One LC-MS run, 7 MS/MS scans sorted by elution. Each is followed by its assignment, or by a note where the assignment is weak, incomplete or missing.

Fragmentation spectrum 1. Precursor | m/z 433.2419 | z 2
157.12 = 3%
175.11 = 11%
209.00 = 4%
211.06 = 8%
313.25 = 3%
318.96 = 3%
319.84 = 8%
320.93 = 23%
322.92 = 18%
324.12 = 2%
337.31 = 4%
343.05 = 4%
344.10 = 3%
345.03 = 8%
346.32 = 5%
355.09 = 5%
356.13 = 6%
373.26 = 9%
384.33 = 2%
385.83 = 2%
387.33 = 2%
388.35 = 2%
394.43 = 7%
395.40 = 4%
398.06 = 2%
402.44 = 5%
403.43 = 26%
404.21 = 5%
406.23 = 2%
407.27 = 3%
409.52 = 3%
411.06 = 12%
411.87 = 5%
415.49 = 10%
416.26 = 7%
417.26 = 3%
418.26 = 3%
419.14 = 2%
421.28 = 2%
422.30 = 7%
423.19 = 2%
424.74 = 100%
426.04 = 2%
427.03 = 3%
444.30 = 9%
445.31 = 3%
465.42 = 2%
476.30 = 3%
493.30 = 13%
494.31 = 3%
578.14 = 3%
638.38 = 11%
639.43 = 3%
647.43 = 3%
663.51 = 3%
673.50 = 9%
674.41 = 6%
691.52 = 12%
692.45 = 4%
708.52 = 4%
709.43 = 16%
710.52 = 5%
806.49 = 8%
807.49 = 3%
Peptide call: RAH[Carbamidomethyl]APTR
Chance of being right: 90%
Lower-ranked matches: none in contention
Precursor error: +1.6 ppm
Ions assigned:
m/z 157.12: y1-H2O
m/z 175.11: y1
m/z 211.06: b2-NH3
m/z 373.26: y3
m/z 422.30: b3
m/z 423.19: b3 13C
m/z 444.30: y4
m/z 445.31: y4 13C
m/z 476.30: b4-NH3
m/z 493.30: b4
m/z 494.31: b4 13C
m/z 638.38: y5
m/z 639.43: y5 13C
m/z 673.50: b6-H2O
m/z 691.52: b6
m/z 709.43: y6
m/z 710.52: y6 13C

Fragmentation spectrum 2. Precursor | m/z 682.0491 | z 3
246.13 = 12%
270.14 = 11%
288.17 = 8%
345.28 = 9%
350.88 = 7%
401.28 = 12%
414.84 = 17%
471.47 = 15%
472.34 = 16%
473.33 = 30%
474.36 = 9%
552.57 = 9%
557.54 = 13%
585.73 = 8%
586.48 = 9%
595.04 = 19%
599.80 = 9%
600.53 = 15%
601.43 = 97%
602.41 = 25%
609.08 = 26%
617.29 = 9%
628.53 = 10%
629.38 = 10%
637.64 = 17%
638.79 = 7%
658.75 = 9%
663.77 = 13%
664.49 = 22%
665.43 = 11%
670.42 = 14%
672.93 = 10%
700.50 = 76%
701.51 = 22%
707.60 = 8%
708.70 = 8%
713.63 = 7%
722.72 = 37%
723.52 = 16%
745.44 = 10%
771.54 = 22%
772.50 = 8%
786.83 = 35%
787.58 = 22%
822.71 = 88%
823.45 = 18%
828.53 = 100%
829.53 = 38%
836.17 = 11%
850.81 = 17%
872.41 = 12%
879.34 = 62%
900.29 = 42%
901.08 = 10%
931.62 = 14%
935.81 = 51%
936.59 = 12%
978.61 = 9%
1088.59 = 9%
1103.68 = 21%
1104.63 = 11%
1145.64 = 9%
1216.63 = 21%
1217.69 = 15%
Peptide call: SSLLAKPAYN[Deamidated]GLGAVQQVAR
Chance of being right: 95%
Lower-ranked matches: none in contention
Precursor error: +6.9 ppm
Ions assigned:
m/z 246.13: y2
m/z 270.14: b3-H2O
m/z 288.17: b3
m/z 345.28: y3
m/z 350.88: y6(2+)
m/z 401.28: b4
m/z 414.84: y8(2+)
m/z 471.47: y9(2+)
m/z 472.34: b5
m/z 473.33: y4
m/z 474.36: y4 13C
m/z 552.57: b11(2+)
m/z 557.54: y11(2+)
m/z 601.43: y5
m/z 602.41: y5 13C
m/z 609.08: b12(2+)
m/z 628.53: b13-H2O(2+)
m/z 637.64: b13(2+)
m/z 672.93: b14(2+)
m/z 700.50: y6
m/z 701.51: y6 13C
m/z 713.63: b15-H2O(2+)
m/z 722.72: b15(2+) or y14(2+)
m/z 771.54: y7
m/z 772.50: y7 13C
m/z 786.83: b16(2+) or y15(2+)
m/z 822.71: y16(2+)
m/z 828.53: y8
m/z 829.53: y8 13C
m/z 850.81: b17(2+)
m/z 879.34: y17(2+)
m/z 900.29: b18(2+)
m/z 931.62: b9
m/z 935.81: y18(2+) or b19(2+)
m/z 1103.68: b11
m/z 1104.63: b11 13C
m/z 1216.63: b12
m/z 1217.69: b12 13C

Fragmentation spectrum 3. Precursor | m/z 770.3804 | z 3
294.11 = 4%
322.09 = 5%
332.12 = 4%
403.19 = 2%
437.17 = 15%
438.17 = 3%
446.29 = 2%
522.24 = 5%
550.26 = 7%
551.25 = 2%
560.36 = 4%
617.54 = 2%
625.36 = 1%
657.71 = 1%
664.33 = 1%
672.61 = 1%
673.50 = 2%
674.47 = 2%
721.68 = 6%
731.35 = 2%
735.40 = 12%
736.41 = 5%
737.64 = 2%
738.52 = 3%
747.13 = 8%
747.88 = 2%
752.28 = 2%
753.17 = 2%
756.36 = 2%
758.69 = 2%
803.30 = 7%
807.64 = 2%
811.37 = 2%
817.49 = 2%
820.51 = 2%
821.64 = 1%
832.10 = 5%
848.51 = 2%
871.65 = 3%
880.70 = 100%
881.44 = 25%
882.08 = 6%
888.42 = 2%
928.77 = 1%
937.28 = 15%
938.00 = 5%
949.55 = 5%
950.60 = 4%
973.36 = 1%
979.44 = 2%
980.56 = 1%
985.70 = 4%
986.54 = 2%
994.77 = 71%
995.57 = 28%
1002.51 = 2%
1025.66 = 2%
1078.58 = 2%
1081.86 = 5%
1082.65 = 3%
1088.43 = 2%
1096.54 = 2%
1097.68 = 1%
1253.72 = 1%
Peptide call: FC[Propionamide]DLPGIMQHFTIPASAFDK
Chance of being right: 70%
Lower-ranked matches: none in contention
Ions assigned:
m/z 294.11: a2
m/z 322.09: b2
m/z 437.17: b3
m/z 438.17: b3 13C
m/z 522.24: a4
m/z 735.40: y7
m/z 736.41: y7 13C
m/z 747.13: y13(2+)
m/z 832.10: y15(2+)
m/z 848.51: y8
m/z 880.70: y16(2+)
m/z 937.28: y17(2+)
m/z 949.55: y9
m/z 950.60: y9 13C
m/z 994.77: y18(2+)
m/z 1096.54: y10
m/z 1097.68: y10 13C

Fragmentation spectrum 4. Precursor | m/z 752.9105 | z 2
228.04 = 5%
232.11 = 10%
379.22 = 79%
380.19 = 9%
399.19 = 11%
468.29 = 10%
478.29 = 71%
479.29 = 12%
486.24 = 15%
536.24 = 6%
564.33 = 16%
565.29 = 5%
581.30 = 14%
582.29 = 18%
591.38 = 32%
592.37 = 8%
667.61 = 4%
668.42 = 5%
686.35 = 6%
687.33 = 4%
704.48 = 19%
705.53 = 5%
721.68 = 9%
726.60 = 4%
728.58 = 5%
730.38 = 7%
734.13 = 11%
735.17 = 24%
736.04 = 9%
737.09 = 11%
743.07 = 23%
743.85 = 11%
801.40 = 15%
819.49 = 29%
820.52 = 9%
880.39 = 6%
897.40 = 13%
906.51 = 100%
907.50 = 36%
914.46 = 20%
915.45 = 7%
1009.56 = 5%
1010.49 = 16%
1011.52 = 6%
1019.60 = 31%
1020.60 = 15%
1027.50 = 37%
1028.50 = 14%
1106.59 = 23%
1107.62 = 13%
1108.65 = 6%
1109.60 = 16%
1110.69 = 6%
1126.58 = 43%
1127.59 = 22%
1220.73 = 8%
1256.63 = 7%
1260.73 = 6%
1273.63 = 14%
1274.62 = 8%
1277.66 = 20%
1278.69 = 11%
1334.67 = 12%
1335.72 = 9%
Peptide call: [Carbamidomethyl]-LGGNSLSDLLVFGR
Chance of being right: 90%
Lower-ranked matches: none in contention
Precursor error: +1.3 ppm
Ions assigned:
m/z 228.04: b2
m/z 232.11: y2
m/z 379.22: y3
m/z 380.19: y3 13C
m/z 399.19: b4
m/z 468.29: b5-H2O
m/z 478.29: y4
m/z 479.29: y4 13C
m/z 486.24: b5
m/z 581.30: b6-H2O
m/z 582.29: b6-NH3
m/z 591.38: y5
m/z 592.37: y5 13C
m/z 668.42: b7-H2O
m/z 686.35: b7
m/z 704.48: y6
m/z 705.53: y6 13C
m/z 801.40: b8
m/z 819.49: y7
m/z 820.52: y7 13C
m/z 897.40: b9-NH3
m/z 906.51: y8
m/z 907.50: y8 13C
m/z 914.46: b9
m/z 915.45: b9 13C
m/z 1009.56: b10-H2O
m/z 1010.49: b10-NH3
m/z 1011.52: b10-NH3 13C
m/z 1019.60: y9
m/z 1020.60: y9 13C
m/z 1027.50: b10
m/z 1028.50: b10 13C
m/z 1106.59: y10
m/z 1107.62: y10 13C
m/z 1109.60: b11-NH3
m/z 1110.69: b11-NH3 13C
m/z 1126.58: b11
m/z 1127.59: b11 13C
m/z 1220.73: y11
m/z 1256.63: b12-NH3
m/z 1260.73: y12-NH3
m/z 1273.63: b12
m/z 1274.62: b12 13C
m/z 1277.66: y12
m/z 1278.69: y12 13C
m/z 1334.67: y13
m/z 1335.72: y13 13C

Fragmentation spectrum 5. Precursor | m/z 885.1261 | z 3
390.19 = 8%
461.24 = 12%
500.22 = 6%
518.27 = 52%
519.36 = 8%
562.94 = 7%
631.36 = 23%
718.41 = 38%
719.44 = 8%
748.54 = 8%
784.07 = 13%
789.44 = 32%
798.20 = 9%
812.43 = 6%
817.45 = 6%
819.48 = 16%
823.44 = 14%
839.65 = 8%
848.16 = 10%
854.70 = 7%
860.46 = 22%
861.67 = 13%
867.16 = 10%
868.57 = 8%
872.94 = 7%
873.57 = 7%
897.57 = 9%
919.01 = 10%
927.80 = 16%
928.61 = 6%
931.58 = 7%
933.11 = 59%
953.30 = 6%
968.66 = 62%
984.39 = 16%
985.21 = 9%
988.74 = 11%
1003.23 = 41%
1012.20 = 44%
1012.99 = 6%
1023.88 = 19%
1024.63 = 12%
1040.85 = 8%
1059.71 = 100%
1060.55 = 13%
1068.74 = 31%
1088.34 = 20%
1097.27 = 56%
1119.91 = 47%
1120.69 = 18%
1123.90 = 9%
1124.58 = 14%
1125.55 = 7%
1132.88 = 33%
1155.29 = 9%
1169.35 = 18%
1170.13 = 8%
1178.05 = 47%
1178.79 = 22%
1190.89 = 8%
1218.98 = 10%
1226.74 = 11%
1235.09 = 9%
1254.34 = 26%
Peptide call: AVQPVLLEIDRETEEAAASLGAN[Deamidated]GAK
Chance of being right: 90%
Lower-ranked matches: none in contention
Precursor error: -1.6 ppm
Ions assigned:
m/z 390.19: y4
m/z 461.24: y5
m/z 500.22: y6-H2O
m/z 518.27: y6
m/z 519.36: y6 13C
m/z 631.36: y7
m/z 718.41: y8
m/z 719.44: y8 13C
m/z 789.44: y9
m/z 860.46: y10
m/z 897.57: b16(2+)
m/z 931.58: y11
m/z 933.11: b17(2+)
m/z 968.66: b18(2+)
m/z 1003.23: b19-H2O(2+)
m/z 1012.20: b19(2+)
m/z 1023.88: y20(2+)
m/z 1059.71: b20-H2O(2+)
m/z 1060.55: y12
m/z 1068.74: b20(2+)
m/z 1097.27: b21(2+)
m/z 1132.88: b22(2+)
m/z 1178.05: y23(2+)
m/z 1218.98: b24(2+)
m/z 1254.34: b25(2+)

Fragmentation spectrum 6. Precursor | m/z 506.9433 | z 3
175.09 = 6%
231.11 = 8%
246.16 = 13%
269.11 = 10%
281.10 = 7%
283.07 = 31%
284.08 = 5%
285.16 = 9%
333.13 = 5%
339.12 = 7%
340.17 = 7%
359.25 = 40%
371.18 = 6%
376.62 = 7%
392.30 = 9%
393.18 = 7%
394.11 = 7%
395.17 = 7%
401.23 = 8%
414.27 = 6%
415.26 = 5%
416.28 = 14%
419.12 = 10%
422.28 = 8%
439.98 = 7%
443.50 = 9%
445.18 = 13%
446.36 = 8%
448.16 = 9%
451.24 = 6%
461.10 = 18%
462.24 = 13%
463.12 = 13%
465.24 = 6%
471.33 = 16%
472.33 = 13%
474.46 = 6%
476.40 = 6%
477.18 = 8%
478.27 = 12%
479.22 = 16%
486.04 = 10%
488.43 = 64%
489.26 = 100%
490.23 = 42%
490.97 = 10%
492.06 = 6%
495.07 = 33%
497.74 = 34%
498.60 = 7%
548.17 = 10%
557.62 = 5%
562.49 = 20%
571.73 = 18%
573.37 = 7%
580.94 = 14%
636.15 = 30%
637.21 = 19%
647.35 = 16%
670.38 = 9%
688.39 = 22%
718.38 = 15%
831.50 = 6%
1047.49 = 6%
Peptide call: N[Deamidated]DFGLVAIDTLLAR
Chance of being right: 98%
Lower-ranked matches: none in contention
Precursor error: -0.6 ppm
Ions assigned:
m/z 175.09: y1
m/z 231.11: b2
m/z 246.16: y2
m/z 359.25: y3
m/z 392.30: y7-H2O(2+)
m/z 401.23: y7(2+)
m/z 416.28: b8(2+)
m/z 472.33: y4
m/z 548.17: b5
m/z 562.49: y11-H2O(2+)
m/z 571.73: y11(2+) or b11-H2O(2+)
m/z 573.37: y5
m/z 580.94: b11(2+)
m/z 647.35: b6
m/z 670.38: y6-H2O
m/z 688.39: y6
m/z 718.38: b7
m/z 831.50: b8
m/z 1047.49: b10

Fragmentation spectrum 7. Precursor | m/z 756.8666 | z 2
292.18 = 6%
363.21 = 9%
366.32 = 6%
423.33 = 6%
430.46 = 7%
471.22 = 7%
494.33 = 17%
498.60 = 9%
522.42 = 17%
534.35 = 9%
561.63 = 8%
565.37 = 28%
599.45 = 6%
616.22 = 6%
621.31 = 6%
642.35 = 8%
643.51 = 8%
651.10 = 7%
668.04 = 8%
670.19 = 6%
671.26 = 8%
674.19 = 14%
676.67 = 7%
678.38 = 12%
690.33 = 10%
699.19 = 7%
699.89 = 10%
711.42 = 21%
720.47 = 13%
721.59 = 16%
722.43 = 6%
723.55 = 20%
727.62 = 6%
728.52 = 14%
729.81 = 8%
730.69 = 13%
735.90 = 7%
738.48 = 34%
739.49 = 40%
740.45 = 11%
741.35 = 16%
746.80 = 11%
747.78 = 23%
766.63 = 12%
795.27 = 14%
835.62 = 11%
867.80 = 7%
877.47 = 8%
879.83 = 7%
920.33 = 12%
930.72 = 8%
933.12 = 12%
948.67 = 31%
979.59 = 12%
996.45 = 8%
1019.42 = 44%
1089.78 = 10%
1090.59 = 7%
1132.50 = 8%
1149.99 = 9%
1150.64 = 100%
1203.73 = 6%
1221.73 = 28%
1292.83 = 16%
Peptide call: YGSLISDVLAMAASD
Chance of being right: 99%
Lower-ranked matches: none in contention
Precursor error: +0.6 ppm
Ions assigned:
m/z 292.18: y3
m/z 363.21: y4
m/z 494.33: y5
m/z 534.35: b5
m/z 565.37: y6
m/z 621.31: b6
m/z 678.38: y7
m/z 835.62: b8
m/z 948.67: b9
m/z 979.59: y10
m/z 1150.64: b11
m/z 1203.73: b12-H2O
m/z 1221.73: b12
m/z 1292.83: y13 or b13

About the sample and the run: Species: Mycobacterium tuberculosis variant bovis BCG. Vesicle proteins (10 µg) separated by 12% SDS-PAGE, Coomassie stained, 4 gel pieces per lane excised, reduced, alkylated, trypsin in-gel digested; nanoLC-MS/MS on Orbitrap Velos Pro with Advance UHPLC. Conditions of this sample: strain: BCG; material: membrane vesicles; extract: SDS-PAGE in-gel tryptic digest. The protease used was trypsin. The measurements were made on LTQ Orbitrap Velos Pro. Expect fragment mass errors of up to 0.5 m/z.